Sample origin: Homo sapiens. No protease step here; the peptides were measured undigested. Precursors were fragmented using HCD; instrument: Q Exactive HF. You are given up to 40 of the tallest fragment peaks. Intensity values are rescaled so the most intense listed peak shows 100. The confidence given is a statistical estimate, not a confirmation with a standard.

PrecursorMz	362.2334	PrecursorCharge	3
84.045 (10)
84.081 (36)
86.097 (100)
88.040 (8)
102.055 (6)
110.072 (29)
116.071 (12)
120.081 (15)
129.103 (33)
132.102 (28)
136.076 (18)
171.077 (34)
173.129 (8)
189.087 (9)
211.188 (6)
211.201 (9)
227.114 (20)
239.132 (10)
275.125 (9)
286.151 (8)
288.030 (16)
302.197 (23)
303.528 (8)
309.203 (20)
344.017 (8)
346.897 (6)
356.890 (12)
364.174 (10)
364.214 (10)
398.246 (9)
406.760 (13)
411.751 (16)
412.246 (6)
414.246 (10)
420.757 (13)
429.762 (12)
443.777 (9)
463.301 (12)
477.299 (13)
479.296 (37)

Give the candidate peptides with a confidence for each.
REKQGKILL (very high)

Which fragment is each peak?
{"84.045": "immonium E-H2O", "84.081": "immonium K-NH3", "86.097": "immonium L/I", "102.055": "immonium E", "132.102": "y1", "286.151": "b2", "364.214": "b6²⁺", "411.751": "b7-H2O²⁺", "412.246": "b7-NH3²⁺", "414.246": "b3", "420.757": "b7²⁺", "477.299": "b8²⁺"}

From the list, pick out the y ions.
y1.

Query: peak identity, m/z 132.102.
The signal at m/z 132.102 corresponds to y1, namely the last residue (L), charge 1+.